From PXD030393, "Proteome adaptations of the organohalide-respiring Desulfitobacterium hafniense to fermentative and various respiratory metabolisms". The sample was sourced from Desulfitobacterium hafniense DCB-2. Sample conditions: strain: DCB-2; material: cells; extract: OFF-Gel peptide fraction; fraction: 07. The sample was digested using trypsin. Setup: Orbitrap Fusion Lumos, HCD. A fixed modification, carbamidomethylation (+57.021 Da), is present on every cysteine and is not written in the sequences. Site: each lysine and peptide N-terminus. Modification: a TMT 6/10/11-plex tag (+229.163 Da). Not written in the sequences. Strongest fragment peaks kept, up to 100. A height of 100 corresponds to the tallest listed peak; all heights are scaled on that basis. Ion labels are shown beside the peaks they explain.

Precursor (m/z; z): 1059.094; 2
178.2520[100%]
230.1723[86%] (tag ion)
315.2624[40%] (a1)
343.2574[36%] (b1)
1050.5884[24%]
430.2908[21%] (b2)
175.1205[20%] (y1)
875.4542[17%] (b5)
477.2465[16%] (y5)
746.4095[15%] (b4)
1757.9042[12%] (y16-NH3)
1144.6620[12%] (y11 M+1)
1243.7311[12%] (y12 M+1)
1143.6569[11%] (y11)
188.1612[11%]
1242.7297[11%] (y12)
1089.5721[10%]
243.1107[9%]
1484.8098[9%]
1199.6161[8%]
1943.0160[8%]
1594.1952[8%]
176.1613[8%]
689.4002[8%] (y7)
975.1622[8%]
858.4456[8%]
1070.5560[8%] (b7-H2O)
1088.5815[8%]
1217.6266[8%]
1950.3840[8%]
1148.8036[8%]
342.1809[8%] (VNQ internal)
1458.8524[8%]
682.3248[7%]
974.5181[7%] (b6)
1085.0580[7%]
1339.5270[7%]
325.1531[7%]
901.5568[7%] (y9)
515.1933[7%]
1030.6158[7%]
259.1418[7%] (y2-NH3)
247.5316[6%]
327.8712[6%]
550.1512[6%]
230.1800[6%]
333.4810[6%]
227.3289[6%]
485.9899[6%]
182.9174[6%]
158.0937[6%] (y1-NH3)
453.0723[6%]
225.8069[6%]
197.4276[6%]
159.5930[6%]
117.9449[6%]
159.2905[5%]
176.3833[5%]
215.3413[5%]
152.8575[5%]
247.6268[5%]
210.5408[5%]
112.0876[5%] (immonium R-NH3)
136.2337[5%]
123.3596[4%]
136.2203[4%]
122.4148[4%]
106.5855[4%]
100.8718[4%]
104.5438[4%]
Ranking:
1) LSW(+15.99)NEVNQVILVGGSTR (confidence 75%)